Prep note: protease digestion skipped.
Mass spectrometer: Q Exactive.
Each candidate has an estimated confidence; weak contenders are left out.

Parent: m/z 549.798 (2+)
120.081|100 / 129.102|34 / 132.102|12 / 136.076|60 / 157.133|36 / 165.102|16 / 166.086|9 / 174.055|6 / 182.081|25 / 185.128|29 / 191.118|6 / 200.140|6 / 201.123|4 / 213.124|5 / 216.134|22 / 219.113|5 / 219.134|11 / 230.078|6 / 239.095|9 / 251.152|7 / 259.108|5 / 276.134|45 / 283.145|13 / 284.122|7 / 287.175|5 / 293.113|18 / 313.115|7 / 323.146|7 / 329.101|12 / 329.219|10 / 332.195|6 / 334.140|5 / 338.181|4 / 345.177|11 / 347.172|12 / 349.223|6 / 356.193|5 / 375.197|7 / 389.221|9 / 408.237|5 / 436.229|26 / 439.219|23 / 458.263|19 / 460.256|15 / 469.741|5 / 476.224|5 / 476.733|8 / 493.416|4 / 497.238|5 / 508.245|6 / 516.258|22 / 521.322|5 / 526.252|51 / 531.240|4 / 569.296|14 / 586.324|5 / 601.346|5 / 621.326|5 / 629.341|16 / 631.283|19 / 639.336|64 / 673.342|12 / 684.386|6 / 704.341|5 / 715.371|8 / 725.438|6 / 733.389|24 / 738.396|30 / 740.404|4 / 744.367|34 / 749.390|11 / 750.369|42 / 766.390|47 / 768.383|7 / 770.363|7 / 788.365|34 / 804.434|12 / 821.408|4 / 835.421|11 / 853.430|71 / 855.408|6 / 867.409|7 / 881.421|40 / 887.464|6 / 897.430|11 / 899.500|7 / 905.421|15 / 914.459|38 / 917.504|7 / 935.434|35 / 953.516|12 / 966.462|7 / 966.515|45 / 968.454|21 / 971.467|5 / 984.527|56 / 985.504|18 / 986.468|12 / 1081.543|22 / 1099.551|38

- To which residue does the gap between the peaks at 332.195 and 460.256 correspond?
  Spacing 128.061 -> glutamine (Q), residue mass 128.059.

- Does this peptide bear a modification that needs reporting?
  None to report.

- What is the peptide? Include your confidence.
  LAFQISKEY, firm

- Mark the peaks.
  120.081 -> immonium F | 136.076 -> immonium Y | 157.133 -> a2 | 182.081 -> y1 | 185.128 -> b2 | 293.113 -> y2-H2O | 329.219 -> internal-ISK | 332.195 -> b3 | 345.177 -> internal-SKE | 347.172 -> internal-AFQ | 375.197 -> y6-H2O(2+) | 389.221 -> internal-FQI | 439.219 -> y3 | 458.263 -> internal-ISKE | 460.256 -> b4 | 508.245 -> y4-H2O | 526.252 -> y4 | 621.326 -> y5-H2O | 639.336 -> y5 | 749.390 -> y6-H2O | 750.369 -> y6-NH3 | 897.430 -> y7-NH3 | 899.500 -> b8-H2O | 914.459 -> y7 | 917.504 -> b8 | 985.504 -> y8

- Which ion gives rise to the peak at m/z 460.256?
  m/z 460.256 is labelled b4, which refers to the first 4 residues (LAFQ), charge 1+.

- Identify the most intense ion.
  m/z 120.081 = immonium F; the immonium ion of phenylalanine.